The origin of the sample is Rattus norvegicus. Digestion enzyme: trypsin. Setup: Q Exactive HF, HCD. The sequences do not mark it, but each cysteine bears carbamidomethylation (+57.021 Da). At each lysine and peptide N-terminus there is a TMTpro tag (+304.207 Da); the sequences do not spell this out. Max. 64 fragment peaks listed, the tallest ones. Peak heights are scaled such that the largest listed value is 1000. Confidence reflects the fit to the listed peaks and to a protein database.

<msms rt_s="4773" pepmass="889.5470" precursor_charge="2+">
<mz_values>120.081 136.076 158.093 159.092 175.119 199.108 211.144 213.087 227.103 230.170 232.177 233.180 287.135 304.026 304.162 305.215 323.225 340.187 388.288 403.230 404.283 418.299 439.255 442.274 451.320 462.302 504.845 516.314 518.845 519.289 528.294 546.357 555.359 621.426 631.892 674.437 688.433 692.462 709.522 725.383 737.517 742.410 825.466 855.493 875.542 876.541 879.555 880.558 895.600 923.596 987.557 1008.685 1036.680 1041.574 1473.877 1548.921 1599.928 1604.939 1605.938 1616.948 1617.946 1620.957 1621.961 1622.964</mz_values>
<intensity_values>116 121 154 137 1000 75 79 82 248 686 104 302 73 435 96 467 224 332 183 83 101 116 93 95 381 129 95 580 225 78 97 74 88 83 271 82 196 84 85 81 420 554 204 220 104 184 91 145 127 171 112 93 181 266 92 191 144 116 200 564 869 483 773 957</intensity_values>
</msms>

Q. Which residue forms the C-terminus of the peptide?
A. Arginine (R).

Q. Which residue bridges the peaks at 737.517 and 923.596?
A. Here the gap is 186.079, a match for tryptophan (W) with its residue mass of 186.079.

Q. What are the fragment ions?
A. 158.093 [y1-17], 159.092 [Imm-W], 175.119 [y1], 287.135 [y2-17], 304.162 [y2], 305.215 [intact tag], 340.187 [LPE internal], 403.230 [y3], 439.255 [PELV internal], 516.314 [y4], 631.892 [b5^2+], 688.433 [b6^2+], 709.522 [a1], 725.383 [y6-17], 737.517 [b1], 742.410 [y6], 855.493 [y7], 895.600 [a2], 923.596 [b2], 1008.685 [a3], 1036.680 [b3], 1041.574 [y8]

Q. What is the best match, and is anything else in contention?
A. KWLPELVER
Est. probability: 0.99

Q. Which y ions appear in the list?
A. y1, y2, y3, y4, y6, y7 and y8.

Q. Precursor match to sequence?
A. Compared with the calculated m/z (889.5446), the error amounts to +2.6 ppm.

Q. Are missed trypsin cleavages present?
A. Cleavage did not occur after K1; the total is 1.